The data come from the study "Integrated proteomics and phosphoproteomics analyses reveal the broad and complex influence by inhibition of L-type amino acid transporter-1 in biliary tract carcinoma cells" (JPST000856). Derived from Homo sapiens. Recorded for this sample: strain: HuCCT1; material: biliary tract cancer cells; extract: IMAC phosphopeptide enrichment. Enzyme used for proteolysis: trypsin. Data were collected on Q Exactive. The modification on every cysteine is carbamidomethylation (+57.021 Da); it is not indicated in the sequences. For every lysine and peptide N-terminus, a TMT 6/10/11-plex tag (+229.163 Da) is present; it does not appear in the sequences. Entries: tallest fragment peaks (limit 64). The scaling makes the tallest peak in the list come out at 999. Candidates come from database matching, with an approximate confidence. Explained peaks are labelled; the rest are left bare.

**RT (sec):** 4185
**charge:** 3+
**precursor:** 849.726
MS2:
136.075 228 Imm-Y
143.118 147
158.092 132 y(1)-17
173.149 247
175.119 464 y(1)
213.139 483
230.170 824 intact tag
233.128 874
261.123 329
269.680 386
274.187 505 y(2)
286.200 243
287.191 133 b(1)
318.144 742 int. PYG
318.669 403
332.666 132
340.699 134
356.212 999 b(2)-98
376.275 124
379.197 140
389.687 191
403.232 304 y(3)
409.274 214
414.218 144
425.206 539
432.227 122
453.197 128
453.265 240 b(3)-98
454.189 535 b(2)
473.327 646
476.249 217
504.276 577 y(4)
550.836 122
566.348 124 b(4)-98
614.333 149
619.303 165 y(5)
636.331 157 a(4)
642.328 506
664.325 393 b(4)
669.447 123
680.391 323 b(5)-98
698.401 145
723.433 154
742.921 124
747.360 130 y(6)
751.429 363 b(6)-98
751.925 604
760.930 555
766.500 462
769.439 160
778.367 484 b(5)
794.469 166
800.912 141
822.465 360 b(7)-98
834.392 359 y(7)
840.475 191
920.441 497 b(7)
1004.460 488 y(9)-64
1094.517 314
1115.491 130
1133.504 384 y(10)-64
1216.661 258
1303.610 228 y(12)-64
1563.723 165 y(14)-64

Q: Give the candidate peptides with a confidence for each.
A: GS[Phospho]PLNAAPYGIESM[Oxidation]SQDTEVR - near certain, 99%

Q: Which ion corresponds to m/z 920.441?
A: The peak at m/z 920.441 belongs to b(7), i.e. the first 7 residues (GSPLNAA), charge 1+.

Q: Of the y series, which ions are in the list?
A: y1, y2, y3, y4, y5, y6 and y7.

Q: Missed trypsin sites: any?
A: No site was missed.

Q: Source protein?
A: Tyrosine-protein phosphatase non-receptor type 1 (PTPN1, P18031), residues 351 to 371.